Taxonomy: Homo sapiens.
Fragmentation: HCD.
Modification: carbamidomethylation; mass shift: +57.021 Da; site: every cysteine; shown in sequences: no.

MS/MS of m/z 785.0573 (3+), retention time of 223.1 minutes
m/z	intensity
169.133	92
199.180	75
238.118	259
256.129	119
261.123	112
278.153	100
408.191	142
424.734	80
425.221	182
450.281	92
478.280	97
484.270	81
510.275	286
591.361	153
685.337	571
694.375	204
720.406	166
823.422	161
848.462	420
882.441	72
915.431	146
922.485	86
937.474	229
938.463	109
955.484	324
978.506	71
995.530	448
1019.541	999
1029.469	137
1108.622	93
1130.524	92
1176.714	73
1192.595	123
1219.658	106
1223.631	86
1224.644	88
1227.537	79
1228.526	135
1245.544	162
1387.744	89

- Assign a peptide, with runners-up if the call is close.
  LINHIEQFLDTNETPYFMK
Match probability: 99%

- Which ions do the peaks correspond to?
  685.337 is y5; 995.530 is b8; 848.462 is b7; 425.221 is y3; 720.406 is b6; 1245.544 is y10; 591.361 is b5; 915.431 is y7; 408.191 is y3-NH3; 1029.469 is y8; 1228.526 is y10-NH3; 261.123 is y2-NH3; 278.153 is y2; 478.280 is b4; 1108.622 is b9; 450.281 is a4; 1130.524 is y9; 1224.644 is b10 M+1; 1223.631 is b10; 424.734 is b7^2; 1227.537 is y10-H2O; 199.180 is a2; 978.506 is b8-NH3

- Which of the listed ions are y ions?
  y2, y3, y5, y7, y8, y9 and y10.

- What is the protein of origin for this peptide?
  X-ray repair cross-complementing protein 5 (XRCC5, P13010), residues 616 to 634.